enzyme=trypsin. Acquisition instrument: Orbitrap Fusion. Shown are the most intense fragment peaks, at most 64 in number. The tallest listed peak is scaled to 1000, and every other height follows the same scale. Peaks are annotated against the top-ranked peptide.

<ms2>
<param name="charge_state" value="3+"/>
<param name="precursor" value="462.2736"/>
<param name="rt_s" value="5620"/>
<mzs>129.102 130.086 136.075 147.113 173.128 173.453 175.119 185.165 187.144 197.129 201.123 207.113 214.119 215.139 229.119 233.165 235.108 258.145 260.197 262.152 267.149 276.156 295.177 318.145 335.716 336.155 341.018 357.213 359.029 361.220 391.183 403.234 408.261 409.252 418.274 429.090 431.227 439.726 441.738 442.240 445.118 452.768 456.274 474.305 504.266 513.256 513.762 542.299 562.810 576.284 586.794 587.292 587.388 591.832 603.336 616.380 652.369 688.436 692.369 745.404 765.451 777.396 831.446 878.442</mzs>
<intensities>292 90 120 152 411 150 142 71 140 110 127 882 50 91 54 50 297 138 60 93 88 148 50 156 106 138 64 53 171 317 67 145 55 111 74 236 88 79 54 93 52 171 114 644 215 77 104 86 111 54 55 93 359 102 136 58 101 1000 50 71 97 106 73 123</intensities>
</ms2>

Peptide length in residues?
Length: 12 residues.

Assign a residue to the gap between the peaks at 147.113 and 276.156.
A gap of 129.043 fits glutamate (E), residue mass 129.043.

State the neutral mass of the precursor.
1383.799 Da = 3 × (m/z − 1.00728).

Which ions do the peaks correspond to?
y1-18 at 129.102; y1-17 at 130.086; y1 at 147.113; y2-18 at 258.145; y2 at 276.156; b3-18 at 295.177; y3 at 391.183; b4-18 at 408.261; precursor-18(3+) at 456.274; y4 at 504.266; y5 at 603.336; b6-17 at 652.369; b7-17 at 765.451; y7 at 831.446

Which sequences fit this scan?
1) QLALKDIVLDEK [very high]

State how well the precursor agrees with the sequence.
Against the calculated m/z of 462.2731, the error is +1.2 ppm.

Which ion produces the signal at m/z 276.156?
At m/z 276.156 the ion is y2, which denotes the last 2 residues (EK), charge 1+.